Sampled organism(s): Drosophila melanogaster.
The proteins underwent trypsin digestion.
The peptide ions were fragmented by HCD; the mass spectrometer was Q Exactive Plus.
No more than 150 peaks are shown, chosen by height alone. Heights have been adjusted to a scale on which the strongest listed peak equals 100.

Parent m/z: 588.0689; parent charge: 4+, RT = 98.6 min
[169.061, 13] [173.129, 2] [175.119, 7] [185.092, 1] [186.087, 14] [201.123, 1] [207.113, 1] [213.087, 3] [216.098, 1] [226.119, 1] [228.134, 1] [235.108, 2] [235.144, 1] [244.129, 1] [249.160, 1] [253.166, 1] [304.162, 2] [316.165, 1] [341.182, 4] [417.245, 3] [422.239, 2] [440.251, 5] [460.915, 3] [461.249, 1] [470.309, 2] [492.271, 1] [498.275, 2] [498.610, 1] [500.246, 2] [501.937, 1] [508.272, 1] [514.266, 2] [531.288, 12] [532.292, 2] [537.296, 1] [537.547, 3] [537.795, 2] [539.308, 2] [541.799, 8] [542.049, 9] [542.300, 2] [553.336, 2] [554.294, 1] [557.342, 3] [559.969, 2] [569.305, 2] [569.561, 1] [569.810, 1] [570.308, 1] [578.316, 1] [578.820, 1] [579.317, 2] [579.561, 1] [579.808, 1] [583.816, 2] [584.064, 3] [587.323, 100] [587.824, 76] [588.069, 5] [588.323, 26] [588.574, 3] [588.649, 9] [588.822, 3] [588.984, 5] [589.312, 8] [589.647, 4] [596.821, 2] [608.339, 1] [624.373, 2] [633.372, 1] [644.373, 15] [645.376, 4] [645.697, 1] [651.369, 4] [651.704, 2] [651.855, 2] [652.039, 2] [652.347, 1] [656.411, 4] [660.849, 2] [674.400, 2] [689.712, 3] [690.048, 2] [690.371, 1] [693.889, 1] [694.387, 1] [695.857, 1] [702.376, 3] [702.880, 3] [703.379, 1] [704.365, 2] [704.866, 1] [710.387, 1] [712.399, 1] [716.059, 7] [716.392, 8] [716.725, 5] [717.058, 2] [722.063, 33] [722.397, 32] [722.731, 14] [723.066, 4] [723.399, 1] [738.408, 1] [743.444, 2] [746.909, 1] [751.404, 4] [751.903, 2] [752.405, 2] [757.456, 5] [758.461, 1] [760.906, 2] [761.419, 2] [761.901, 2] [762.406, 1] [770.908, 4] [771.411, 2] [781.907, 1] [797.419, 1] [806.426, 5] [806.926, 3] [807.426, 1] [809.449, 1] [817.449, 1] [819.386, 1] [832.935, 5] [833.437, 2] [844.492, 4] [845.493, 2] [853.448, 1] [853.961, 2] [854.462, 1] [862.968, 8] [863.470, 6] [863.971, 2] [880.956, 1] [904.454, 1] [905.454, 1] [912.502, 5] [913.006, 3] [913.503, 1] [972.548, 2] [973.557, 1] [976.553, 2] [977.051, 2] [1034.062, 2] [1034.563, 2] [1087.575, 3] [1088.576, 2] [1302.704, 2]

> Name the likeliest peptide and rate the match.
GQPDKVIAHTSKDQSLLNLER
Assignment confidence: 99%

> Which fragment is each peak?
{"175.119": "y1", "304.162": "y2", "417.245": "y3", "531.288": "y4", "644.373": "y5", "757.456": "y6", "844.492": "y7", "972.548": "y8", "1087.575": "y9", "608.339": "y10(2+)", "1302.704": "y11", "651.855": "y11(2+)", "702.376": "y12(2+)", "770.908": "y13(2+)", "806.426": "y14(2+)", "862.968": "y15(2+)", "912.502": "y16(2+)", "976.553": "y17(2+)", "651.369": "y17(3+)", "1034.062": "y18(2+)", "689.712": "y18(3+)", "722.063": "y19(3+)", "541.799": "y19(4+)", "186.087": "b2", "738.408": "b7", "809.449": "b8", "853.448": "b16(2+)", "569.305": "b16(3+)", "797.419": "y14-H2O(2+)", "853.961": "y15-H2O(2+)", "169.061": "b2-NH3", "583.816": "parent-NH3(4+)", "588.069": "parent(4+)", "173.129": "internal SL-CO", "185.092": "internal PD-CO", "201.123": "internal SL", "213.087": "internal PD", "216.098": "internal QS", "226.119": "internal QP", "228.134": "internal LN", "244.129": "internal DK", "341.182": "internal PDK", "440.251": "internal PDKV", "553.336": "internal PDKVI", "624.373": "internal PDKVIA", "532.292": "y4 isotope", "542.049": "y19(4+) isotope", "542.300": "y19(4+) 2nd isotope", "584.064": "parent-NH3(4+) isotope", "645.376": "y5 isotope", "651.704": "y17(3+) isotope", "652.039": "y17(3+) 2nd isotope", "690.048": "y18(3+) isotope", "702.880": "y12(2+) isotope", "703.379": "y12(2+) 2nd isotope", "722.397": "y19(3+) isotope", "722.731": "y19(3+) 2nd isotope", "723.066": "y19(3+) 3rd isotope", "758.461": "y6 isotope", "771.411": "y13(2+) isotope", "806.926": "y14(2+) isotope", "807.426": "y14(2+) 2nd isotope", "845.493": "y7 isotope", "854.462": "y15-H2O(2+) isotope", "863.470": "y15(2+) isotope", "863.971": "y15(2+) 2nd isotope", "913.006": "y16(2+) isotope", "913.503": "y16(2+) 2nd isotope", "973.557": "y8 isotope", "977.051": "y17(2+) isotope", "1034.563": "y18(2+) isotope", "1088.576": "y9 isotope"}